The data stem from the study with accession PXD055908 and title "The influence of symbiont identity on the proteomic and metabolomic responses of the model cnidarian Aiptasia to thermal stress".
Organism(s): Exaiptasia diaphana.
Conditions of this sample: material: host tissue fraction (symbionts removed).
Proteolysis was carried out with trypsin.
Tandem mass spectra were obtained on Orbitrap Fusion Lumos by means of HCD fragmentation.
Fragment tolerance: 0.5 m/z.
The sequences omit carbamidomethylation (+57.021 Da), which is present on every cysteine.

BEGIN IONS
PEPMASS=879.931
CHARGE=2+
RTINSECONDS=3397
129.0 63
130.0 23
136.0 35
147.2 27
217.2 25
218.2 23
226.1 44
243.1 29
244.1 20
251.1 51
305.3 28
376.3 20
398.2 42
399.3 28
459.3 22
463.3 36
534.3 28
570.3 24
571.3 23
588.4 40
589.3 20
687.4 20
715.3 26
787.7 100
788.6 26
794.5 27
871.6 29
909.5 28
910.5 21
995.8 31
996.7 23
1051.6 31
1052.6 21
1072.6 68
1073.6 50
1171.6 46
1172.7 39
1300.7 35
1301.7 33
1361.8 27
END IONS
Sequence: DTNKEVYDFLASASAK, 99%
Modifications: none | Monoisotopic mass: 1757.8472 Da | Backbone bonds with an ion: 13 of 15 | Species: Exaiptasia diaphana | Precursor neutral mass: 1757.847 Da | Residues whose order the peaks leave open: D1-T2, F9-L10
Interpreted peaks:
immonium Y	136.0
y1	147.2
b2	217.2
y2	218.2
y3	305.3
y4	376.3
b4	459.3
y5	463.3
y6	534.3
b5-H2O	570.3
b5	588.4
b5 iso1	589.3
b6	687.4
y13²⁺	715.3
y8	794.5
y9	909.5
y9 iso1	910.5
y10	1072.6
y10 iso1	1073.6
y11	1171.6
y11 iso1	1172.7
y12	1300.7
y12 iso1	1301.7